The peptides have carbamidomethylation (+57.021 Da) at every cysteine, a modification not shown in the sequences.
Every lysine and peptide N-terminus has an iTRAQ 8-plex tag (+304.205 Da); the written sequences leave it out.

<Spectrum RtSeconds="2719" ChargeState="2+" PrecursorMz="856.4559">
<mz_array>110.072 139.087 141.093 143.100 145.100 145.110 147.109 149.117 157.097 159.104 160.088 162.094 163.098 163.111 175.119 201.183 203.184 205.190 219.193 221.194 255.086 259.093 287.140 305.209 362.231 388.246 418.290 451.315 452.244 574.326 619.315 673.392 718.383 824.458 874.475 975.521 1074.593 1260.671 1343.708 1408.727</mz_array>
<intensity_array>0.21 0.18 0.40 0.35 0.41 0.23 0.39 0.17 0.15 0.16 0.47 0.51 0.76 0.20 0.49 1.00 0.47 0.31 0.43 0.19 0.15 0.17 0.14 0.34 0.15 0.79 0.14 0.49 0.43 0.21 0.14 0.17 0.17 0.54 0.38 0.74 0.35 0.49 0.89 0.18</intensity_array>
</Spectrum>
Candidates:
* M[Oxidation]WVTGVVTQGASR, probability 0.99
Modified residues: oxidation on M1 | Calculated mass: 1710.9030 Da | Precursor mass error: -3.4 ppm | Matched intensity: 27% | Bonds covered: 7 of 12 | Protein's organism: Homo sapiens | Neutral mass: 1710.897 Da | Order not fixed by the main ion series: G5-V6, T8-S12
Assignments: 175.119 -> y_1, 452.244 -> b_1, 574.326 -> b_2-CH4SO, 619.315 -> y_6, 718.383 -> y_7, 824.458 -> p-CH4SO 2+, 874.475 -> y_9, 975.521 -> y_10, 1074.593 -> y_11, 1260.671 -> y_12

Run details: Taxonomy: Homo sapiens. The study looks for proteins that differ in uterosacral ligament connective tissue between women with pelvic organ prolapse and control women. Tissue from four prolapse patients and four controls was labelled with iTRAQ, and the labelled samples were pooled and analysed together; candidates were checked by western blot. The sample: material: uterosacral ligament connective tissue. Proteins were digested with trypsin. The instrument used was Q Exactive.